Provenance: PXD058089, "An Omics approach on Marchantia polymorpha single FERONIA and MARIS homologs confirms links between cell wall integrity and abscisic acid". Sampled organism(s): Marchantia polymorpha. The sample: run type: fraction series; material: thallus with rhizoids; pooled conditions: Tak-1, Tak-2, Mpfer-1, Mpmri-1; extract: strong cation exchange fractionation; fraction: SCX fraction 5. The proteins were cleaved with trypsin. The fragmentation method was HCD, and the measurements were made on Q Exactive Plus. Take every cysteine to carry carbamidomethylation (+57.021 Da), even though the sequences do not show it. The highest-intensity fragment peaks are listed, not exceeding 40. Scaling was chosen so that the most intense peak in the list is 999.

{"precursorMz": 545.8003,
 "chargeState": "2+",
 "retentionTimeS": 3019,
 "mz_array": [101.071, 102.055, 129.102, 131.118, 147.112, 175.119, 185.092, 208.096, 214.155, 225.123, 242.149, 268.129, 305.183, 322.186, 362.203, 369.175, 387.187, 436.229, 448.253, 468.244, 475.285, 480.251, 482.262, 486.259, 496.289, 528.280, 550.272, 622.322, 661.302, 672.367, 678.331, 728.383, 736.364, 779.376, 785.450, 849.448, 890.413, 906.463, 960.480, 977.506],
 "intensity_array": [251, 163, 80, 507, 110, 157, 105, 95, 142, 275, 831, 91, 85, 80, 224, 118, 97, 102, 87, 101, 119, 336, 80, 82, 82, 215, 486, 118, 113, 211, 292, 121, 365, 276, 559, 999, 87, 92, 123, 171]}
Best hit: IQLNM[Oxidation]LGSAK (firm)
Bond coverage: 8 of 9
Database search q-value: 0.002
Order taken from the database: S8-A9
Interpreted peaks: immonium Q (101.071), y(1)-H2O (129.102), y(1) (147.112), a(2) (214.155), b(2)-NH3 (225.123), b(2) (242.149), y(3) (305.183), y(4) (362.203), y(5) (475.285), y(9)-H2O^2 (480.251), y(6) (622.322), y(7)-CH4SO (672.367), y(7) (736.364), y(8)-CH4SO (785.450), y(8) (849.448), y(9)-NH3 (960.480), y(9) (977.506)
Likely interfering peptide: IPSTTVEQTQNNFR (3+, m/z 545.61): y(1) (175.119), y(2) (322.186), y(3) (436.229), y(4) (550.272), y(5) (678.331), b(7) (728.383), y(6) (779.376)